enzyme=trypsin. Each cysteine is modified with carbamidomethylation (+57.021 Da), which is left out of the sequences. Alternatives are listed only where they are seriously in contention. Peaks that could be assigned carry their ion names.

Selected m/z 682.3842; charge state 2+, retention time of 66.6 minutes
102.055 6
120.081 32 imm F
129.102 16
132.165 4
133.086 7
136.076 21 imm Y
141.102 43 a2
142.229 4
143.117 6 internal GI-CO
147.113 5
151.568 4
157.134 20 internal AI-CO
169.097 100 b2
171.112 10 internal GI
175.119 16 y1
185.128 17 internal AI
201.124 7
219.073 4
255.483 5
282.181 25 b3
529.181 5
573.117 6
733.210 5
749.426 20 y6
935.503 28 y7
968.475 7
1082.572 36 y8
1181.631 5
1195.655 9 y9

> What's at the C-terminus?
That is arginine (R).

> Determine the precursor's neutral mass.
That works out to 1362.754 Da: (m/z − 1.00728) × 2.

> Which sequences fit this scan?
PAIFWYQGILR, highly likely

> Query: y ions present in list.
y1, y6, y7, y8 and y9.